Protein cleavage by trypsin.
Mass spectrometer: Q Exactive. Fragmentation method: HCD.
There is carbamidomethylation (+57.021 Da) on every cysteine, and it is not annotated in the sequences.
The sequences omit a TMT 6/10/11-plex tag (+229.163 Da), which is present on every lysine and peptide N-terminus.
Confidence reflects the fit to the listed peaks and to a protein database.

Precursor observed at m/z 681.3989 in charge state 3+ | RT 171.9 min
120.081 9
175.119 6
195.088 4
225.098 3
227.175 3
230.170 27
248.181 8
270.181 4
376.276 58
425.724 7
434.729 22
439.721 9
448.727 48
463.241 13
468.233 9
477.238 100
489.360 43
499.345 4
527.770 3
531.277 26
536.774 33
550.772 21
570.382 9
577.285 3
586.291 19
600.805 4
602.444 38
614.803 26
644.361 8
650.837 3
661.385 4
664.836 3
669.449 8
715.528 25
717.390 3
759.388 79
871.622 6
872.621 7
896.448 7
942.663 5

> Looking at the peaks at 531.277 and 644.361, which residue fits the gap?
Measured gap 113.084 versus residue mass 113.084: a match to leucine or isoleucine (L/I).

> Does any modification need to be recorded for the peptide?
No.

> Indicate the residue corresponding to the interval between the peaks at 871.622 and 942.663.
A gap of 71.041 fits alanine (A), residue mass 71.037.

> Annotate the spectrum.
y1 +K 376.276 | y2 +I 489.360 | y3 +L 602.444 | y4 +I 715.528 | y6 +GV 871.622 | y7 +A 942.663 | b2 +WD 531.277 | b3 +L 644.361 | b4 +D 759.388 | b5 +H 896.448 | b5(2+) 448.727 | b6(2+) +G 477.238 | b7(2+) +F 550.772 | b8(2+) +A 586.291 | b9(2+) +G 614.803 | b5-18(2+) 439.721 | b6-18(2+) 468.233 | b8-18(2+) 577.285 | internal HG 195.088 | internal IL 227.175 | internal GVI 270.181 | Imm-F 120.081 | cleaved tag 230.170

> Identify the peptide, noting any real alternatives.
1. WDLDHGFAGVILIK, probability 99%

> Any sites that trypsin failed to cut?
Missed cleavages: none.